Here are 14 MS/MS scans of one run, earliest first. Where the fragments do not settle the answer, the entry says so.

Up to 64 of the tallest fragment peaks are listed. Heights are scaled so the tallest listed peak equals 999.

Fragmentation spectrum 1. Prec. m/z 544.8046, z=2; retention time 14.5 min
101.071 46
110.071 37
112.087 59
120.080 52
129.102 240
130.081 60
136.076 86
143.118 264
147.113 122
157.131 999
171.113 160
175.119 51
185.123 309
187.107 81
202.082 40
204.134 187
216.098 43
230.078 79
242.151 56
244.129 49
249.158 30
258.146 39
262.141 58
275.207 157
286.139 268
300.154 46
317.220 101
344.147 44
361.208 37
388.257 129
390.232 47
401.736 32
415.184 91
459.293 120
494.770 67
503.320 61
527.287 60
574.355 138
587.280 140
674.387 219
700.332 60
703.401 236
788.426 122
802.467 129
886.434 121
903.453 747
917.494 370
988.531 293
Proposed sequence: VADVEALDKK selected as M+1
Match confidence: 0.99
Next best: none close
Source protein: Alpha-1,4 glucan phosphorylase (PYGL, A0AAD8CXU4)
Peak annotations: 129.102 [y1-18], 143.118 [a2], 147.113 [y1], 171.113 [b2], 258.146 [a3], 275.207 [y2], 286.139 [b3], 300.154 [VEA internal], 344.147 [DVE internal], 390.232 [y3], 401.736 [y7^2], 415.184 [ADVE internal], 494.770 [y9^2], 503.320 [y4], 574.355 [y5], 703.401 [y6], 802.467 [y7], 917.494 [y8], 988.531 [y9]

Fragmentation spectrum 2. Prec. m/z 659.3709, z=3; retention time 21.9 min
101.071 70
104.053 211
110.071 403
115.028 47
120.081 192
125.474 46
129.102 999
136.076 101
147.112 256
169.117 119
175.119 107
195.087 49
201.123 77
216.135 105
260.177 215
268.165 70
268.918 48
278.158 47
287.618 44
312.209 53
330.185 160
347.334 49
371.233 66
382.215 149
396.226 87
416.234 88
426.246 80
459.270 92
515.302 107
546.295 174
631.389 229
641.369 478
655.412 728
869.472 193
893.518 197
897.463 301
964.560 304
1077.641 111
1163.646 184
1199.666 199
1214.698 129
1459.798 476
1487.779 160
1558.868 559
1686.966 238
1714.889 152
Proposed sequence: VGMKVSTGHLATHPAVQLK selected as M+2
Match confidence: 0.99
Next best: none close
Source protein: Vitellogenin-like (AOXY_G13922, A0AAD8G1Q3)
Peak annotations: 101.071 [immonium Q], 104.053 [immonium M], 110.071 [immonium H], 129.102 [a2], 147.112 [y1], 195.087 [GH internal], 268.165 [PAV internal], 371.233 [y3-17], 396.226 [PAVQ internal], 416.234 [b4], 515.302 [b5], 655.412 [y6], 869.472 [a9], 893.518 [y8], 897.463 [b9], 964.560 [y9], 1077.641 [y10], 1214.698 [y11], 1459.798 [y14], 1487.779 [b15], 1558.868 [y15], 1686.966 [y16], 1714.889 [b17]

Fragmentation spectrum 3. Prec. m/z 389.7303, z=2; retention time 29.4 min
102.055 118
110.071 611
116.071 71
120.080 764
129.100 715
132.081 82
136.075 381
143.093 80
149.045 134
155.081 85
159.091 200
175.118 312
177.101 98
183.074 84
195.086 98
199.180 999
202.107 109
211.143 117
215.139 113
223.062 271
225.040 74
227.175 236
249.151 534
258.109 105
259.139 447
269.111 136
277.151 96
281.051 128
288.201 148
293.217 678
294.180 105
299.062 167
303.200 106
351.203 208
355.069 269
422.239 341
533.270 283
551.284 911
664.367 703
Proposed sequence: LLEAGFK selected as M+1
Match confidence: 0.95
Next best: none close
Peak annotations: 102.055 [immonium E], 120.080 [immonium F], 199.180 [a2], 227.175 [b2], 258.109 [EAG internal], 277.151 [y2-17], 294.180 [y2], 351.203 [y3], 422.239 [y4], 533.270 [y5-18], 551.284 [y5], 664.367 [y6]

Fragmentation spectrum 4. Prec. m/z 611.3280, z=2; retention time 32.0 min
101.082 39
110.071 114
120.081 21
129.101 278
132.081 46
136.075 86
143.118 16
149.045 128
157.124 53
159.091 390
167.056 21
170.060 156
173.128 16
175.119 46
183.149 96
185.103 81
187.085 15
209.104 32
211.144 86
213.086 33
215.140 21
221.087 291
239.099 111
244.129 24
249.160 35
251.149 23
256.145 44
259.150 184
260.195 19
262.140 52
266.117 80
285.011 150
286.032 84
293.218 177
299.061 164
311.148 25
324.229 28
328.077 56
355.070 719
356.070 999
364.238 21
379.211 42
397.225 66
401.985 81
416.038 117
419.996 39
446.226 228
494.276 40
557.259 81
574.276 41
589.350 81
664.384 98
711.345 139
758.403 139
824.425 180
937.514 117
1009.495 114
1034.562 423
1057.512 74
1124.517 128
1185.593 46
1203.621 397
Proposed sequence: WPILHQPSDK selected as M+1
Match confidence: 0.99
Next best: none close
Peak annotations: 110.071 [immonium H], 129.101 [y1-18], 159.091 [immonium W], 244.129 [y2-18], 256.145 [a2], 262.140 [y2], 324.229 [PIL internal], 379.211 [b3-18], 397.225 [b3], 446.226 [y4], 557.259 [y5-17], 589.350 [PILHQ internal], 711.345 [y6], 758.403 [b6-17], 824.425 [y7], 937.514 [y8], 1034.562 [y9], 1057.512 [b9-17]

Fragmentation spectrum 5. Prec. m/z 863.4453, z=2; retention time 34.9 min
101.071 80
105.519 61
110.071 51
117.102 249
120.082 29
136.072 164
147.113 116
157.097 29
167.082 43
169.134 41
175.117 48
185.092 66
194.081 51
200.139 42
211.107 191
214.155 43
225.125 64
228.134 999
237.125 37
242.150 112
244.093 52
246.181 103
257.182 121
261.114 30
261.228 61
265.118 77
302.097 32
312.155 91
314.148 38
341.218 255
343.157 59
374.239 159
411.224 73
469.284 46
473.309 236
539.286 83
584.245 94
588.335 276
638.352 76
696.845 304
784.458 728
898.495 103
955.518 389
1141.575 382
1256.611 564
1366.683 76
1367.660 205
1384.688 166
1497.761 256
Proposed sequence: VQLQDGEGNPVDVQVK selected as M+1
Match confidence: 0.99
Next best: none close
Source protein: Filamin-A (EOD39_8350, A0A444U475)
Peak annotations: 101.071 [immonium Q], 147.113 [y1], 200.139 [a2], 211.107 [b2-17], 214.155 [QL-28 internal], 228.134 [b2], 242.150 [QL internal], 244.093 [QD internal], 246.181 [y2], 302.097 [DGE internal], 312.155 [PVD internal], 341.218 [b3], 374.239 [y3], 411.224 [PVDV internal], 473.309 [y4], 539.286 [PVDVQ internal], 588.335 [y5], 638.352 [PVDVQV internal], 784.458 [y7], 898.495 [y8], 955.518 [y9], 1141.575 [y11], 1256.611 [y12], 1497.761 [y14]

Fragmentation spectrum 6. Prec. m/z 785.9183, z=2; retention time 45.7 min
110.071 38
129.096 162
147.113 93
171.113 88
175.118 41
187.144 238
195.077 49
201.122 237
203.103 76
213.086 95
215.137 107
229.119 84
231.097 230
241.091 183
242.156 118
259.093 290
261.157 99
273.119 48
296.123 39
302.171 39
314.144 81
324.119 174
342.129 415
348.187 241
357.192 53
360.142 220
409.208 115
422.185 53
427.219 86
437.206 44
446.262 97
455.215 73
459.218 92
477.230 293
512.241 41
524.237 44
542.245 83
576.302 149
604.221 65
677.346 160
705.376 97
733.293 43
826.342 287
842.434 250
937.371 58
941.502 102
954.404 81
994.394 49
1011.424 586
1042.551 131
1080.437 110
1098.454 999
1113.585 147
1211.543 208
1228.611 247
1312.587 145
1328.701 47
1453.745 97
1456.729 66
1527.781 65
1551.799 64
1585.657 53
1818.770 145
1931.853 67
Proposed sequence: LGAVDATVHQMIASR selected as M+2
Match confidence: 0.90
Next best: none close
Peak annotations: 110.071 [immonium H], 171.113 [b2], 175.118 [y1], 705.376 [y6], 842.434 [y7], 941.502 [y8], 1042.551 [y9], 1113.585 [y10], 1228.611 [y11]

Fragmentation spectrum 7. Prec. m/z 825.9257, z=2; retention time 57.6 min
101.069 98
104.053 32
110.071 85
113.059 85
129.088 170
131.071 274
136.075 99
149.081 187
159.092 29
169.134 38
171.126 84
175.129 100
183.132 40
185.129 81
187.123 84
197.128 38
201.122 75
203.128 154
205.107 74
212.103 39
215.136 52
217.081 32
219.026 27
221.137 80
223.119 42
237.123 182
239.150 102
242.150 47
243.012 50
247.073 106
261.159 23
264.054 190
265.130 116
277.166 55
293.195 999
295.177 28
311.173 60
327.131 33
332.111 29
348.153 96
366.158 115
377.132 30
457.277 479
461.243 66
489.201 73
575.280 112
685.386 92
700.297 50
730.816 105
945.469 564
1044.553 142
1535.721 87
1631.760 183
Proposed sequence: not identified

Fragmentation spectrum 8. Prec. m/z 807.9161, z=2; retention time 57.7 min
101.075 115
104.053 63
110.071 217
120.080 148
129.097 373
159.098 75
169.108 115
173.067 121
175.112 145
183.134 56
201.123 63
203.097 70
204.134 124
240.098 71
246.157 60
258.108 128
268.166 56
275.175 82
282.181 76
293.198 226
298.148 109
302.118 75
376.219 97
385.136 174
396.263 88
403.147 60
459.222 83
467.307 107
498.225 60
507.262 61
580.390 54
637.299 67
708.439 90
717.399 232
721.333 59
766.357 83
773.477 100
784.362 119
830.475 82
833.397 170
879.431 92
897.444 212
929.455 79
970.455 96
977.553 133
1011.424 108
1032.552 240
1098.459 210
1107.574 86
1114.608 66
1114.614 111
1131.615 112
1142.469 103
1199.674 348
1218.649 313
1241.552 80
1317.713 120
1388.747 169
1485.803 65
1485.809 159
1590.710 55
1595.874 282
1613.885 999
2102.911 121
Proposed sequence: EQIEHFLPLMTAGK selected as M+1
Match confidence: 0.90
Next best: none close
Source protein: Long-chain specific acyl-CoA dehydrogenase, mitochondrial (EOD39_1142, A0A444UG52)
Peak annotations: 104.053 [immonium M], 110.071 [immonium H], 120.080 [immonium F], 204.134 [y2], 240.098 [b2-18], 258.108 [b2], 275.175 [y3], 376.219 [y4], 507.262 [y5], 637.299 [b5], 717.399 [y7], 766.357 [b6-18], 784.362 [b6], 830.475 [y8], 879.431 [b7-18], 897.444 [b7], 977.553 [y9], 1107.574 [b9], 1114.608 [y10]

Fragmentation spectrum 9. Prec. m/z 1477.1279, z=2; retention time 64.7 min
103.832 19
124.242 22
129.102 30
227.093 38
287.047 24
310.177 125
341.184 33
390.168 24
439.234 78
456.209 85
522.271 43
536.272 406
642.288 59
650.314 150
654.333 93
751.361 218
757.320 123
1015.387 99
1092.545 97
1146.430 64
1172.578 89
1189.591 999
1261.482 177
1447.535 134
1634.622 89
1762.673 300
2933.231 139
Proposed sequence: KPDDWDEEMDGEWEPPMITNPEYK selected as M+2
Match confidence: 0.99
Next best: none close
Peak annotations: 129.102 [y1-18], 310.177 [y2], 341.184 [b3], 390.168 [PEY internal], 439.234 [PPMI internal], 456.209 [b4], 536.272 [y4], 642.288 [b5], 650.314 [y5], 654.333 [PPMITN internal], 751.361 [y6], 757.320 [b6], 1015.387 [b8], 1092.545 [y9], 1146.430 [b9], 1172.578 [y10-17], 1189.591 [y10], 1261.482 [b10], 1447.535 [b12], 1762.673 [b14]

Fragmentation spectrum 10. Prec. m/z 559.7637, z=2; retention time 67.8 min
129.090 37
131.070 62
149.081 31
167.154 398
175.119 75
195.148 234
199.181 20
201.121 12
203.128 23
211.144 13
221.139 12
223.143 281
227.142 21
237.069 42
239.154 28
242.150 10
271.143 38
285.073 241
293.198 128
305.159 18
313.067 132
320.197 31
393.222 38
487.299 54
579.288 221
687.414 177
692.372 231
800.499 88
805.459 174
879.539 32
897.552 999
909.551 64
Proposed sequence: C(mmts)YLLGEAFR selected as M+1
Match confidence: 0.99
Next best: none close
Peak annotations: 175.119 [y1], 285.073 [a2], 305.159 [y2-17], 313.067 [b2], 393.222 [y3], 579.288 [y5], 692.372 [y6], 805.459 [y7]

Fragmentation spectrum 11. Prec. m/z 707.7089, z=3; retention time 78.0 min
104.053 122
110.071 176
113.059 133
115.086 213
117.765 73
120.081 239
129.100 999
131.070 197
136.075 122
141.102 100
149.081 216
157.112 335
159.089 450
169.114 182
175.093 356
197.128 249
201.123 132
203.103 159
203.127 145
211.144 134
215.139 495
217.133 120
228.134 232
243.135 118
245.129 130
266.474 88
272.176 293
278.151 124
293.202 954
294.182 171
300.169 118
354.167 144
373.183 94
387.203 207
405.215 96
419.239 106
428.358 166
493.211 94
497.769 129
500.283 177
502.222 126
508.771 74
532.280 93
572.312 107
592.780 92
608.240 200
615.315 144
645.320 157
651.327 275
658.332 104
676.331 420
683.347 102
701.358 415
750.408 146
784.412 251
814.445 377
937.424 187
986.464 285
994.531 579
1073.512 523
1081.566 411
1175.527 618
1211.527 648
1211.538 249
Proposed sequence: AKDPFAALPQSPFVLDEFK selected as M+1
Match confidence: 0.90
Next best: none close
Peak annotations: 120.081 [immonium F], 149.081 [b3-18^2], 294.182 [y2], 387.203 [PFAA internal], 405.215 [y3-18], 497.769 [y8^2], 532.280 [y9-18^2], 572.312 [PFVLD internal], 645.320 [y11-17^2], 651.327 [y5], 683.347 [b7-18], 701.358 [b7], 750.408 [y6], 814.445 [b8], 994.531 [y8], 1081.566 [y9]

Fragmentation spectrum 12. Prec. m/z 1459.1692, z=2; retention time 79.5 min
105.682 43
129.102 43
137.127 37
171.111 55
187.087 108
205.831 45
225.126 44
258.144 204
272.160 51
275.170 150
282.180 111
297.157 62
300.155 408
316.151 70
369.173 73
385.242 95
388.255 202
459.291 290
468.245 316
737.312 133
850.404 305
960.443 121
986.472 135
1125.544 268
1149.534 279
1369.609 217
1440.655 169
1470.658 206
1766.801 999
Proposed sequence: LGEISVESGNYPQATEDFQEC(mmts)LAIQK selected as M+2
Match confidence: 0.85
Next best: none close
Peak annotations: 129.102 [y1-18], 171.111 [b2], 258.144 [y2-17], 272.160 [a3], 275.170 [y2], 297.157 [PQA internal], 300.155 [b3], 316.151 [SVE internal], 388.255 [y3], 459.291 [y4], 850.404 [y7], 986.472 [b10], 1125.544 [y9], 1149.534 [b11], 1369.609 [y11], 1470.658 [y12], 1766.801 [y15]

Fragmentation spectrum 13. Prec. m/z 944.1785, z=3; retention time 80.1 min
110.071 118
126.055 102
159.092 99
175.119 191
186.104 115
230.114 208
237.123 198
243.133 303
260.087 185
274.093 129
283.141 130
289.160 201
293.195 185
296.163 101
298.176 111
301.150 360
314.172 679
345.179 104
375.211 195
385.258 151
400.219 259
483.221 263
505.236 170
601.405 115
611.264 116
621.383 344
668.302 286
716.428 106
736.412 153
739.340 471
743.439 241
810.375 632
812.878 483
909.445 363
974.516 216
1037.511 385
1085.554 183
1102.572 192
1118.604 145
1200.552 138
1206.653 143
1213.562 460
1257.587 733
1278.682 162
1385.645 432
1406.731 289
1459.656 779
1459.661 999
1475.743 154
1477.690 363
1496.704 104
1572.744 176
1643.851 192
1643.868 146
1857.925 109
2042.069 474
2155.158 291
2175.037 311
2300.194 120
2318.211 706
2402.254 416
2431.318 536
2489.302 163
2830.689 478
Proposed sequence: VSNVIYLGDILHVEASVAVDN(deam)HVPLR
Match confidence: 0.90
Next best: none close
Source protein: Zona pellucida sperm-binding protein 3 (ZP3, A0AAD8FWR2)
Peak annotations: 110.071 [immonium H], 175.119 [y1], 283.141 [b3-18], 301.150 [b3], 385.258 [y3], 400.219 [b4], 621.383 [y5], 736.412 [y6], 1278.682 [y12], 1643.851 [y15], 2042.069 [y19], 2155.158 [y20], 2300.194 [y21-18], 2318.211 [y21], 2431.318 [y22]

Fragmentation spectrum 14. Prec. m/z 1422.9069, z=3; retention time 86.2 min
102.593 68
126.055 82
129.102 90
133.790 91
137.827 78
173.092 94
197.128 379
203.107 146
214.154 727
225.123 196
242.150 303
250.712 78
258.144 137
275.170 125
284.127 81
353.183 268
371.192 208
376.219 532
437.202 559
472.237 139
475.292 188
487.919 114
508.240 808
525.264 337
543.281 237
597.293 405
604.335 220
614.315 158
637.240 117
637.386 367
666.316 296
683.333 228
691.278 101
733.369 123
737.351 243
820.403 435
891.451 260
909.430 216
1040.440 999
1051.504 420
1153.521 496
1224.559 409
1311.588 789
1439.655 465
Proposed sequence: QIETAASAC(mmts)C(mmts)DEGASADC(mmts)SKEELDLFQSAIC(mmts)ASEEVTQK selected as M+2
Match confidence: 0.90
Next best: none close
Peak annotations: 129.102 [y1-18], 173.092 [TA internal], 214.154 [a2], 225.123 [b2-17], 242.150 [b2], 258.144 [y2-17], 275.170 [y2], 353.183 [b3-18], 371.192 [b3], 376.219 [y3], 472.237 [b4], 475.292 [y4], 525.264 [b5-18], 543.281 [b5], 597.293 [b6-17], 604.335 [y5], 614.315 [b6], 683.333 [b7-18], 733.369 [y6], 820.403 [y7], 891.451 [y8], 1040.440 [y9], 1153.521 [y10], 1224.559 [y11], 1311.588 [y12], 1439.655 [y13]

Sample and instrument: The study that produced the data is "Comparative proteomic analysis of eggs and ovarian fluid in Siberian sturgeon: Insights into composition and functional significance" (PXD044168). The sample under study is from Acipenser baerii. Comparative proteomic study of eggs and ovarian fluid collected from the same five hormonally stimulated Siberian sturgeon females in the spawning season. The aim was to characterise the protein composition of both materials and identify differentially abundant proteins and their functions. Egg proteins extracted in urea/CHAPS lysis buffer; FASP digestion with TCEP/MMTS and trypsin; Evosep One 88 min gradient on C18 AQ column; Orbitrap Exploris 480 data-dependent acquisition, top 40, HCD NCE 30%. Proteins were cut into peptides with trypsin. Run on Orbitrap Exploris 480.